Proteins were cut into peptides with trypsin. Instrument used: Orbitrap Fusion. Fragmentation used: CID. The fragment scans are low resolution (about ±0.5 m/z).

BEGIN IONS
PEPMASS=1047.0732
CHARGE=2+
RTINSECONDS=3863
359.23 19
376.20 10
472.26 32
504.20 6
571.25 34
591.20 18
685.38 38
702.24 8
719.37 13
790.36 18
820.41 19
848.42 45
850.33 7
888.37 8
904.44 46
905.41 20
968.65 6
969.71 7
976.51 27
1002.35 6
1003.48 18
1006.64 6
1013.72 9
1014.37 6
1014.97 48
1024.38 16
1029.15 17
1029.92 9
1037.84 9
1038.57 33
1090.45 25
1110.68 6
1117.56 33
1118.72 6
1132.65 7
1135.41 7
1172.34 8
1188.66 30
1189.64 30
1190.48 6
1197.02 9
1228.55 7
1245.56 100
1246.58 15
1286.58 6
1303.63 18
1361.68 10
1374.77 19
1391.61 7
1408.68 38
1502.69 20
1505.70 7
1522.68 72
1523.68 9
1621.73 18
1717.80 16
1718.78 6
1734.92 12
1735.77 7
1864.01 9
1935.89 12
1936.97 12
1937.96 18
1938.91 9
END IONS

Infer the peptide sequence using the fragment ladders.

Precursor m/z 1047.0732 at 2+ works out to 2092.132 Da neutral mass.

y series, reading in from the C-terminus, initial value water plus a proton (19.018):
y1 376.20: +357.18 = K(+229.16)
y2 504.20: +128.00 = Q
y3 591.20: +87.00 = S
y4 719.37: +128.17 = Q
y5 790.36: +70.99 = A
y6 904.44: +114.08 = N
y7 1003.48: +99.04 = V
y8 1117.56: +114.08 = N
y9 1188.66: +71.10 = A
y10 1245.56: +56.90 = G
y11 1408.68: +163.12 = Y
y12 1522.68: +114.00 = N
y13 1621.73: +99.05 = V
y14 1734.92: +113.19 = L/I
From the end of the y ladder to the whole peptide (MH+): 358.22 = E with the terminal +229.16

Starting from a proton (1.007), the b series reads from the N-terminus:
b2 472.26: +471.25 = tentatively E + L/I, or N + Q, after taking off the terminal +229.16, order unknown
b3 571.25: +98.99 = V
b4 685.38: +114.13 = N
b5 848.42: +163.04 = Y
b6 905.41: +56.99 = G
b7 976.51: +71.10 = A
b8 1090.45: +113.94 = N
b9 1189.64: +99.19 = V
b10 1303.63: +113.99 = N
b11 1374.77: +71.14 = A
b12 1502.69: +127.92 = Q
b14 1717.80: +215.11 = tentatively N + T, or Q + S, order unknown
From the final b ion to the full peptide (MH+, water subtracted): 357.33 = K(+229.16)

Sequence matched: (+229.16)-ELVNYGANVNAQSQK(+229.16) (theoretical mass 2092.132 Da). Caveat: nothing in these steps tells L from I.

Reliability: near certain
Assignments:
359.23	b1 or y1-NH3
376.20	y1
472.26	b2
504.20	y2
571.25	b3
591.20	y3
685.38	b4
702.24	y4-NH3
719.37	y4
790.36	y5
820.41	a5
848.42	b5
888.37	b6-NH3
904.44	y6
905.41	b6
976.51	b7
1003.48	y7
1037.84	prec-H2O++
1090.45	b8
1117.56	y8
1118.72	y8 13C
1188.66	y9
1189.64	b9
1190.48	b9 13C
1228.55	y10-NH3
1245.56	y10
1246.58	y10 13C
1286.58	b10-NH3
1303.63	b10
1374.77	b11
1391.61	y11-NH3
1408.68	y11
1502.69	b12
1505.70	y12-NH3
1522.68	y12
1523.68	y12 13C
1621.73	y13
1717.80	b14
1718.78	b14 13C
1734.92	y14
1735.77	y14 13C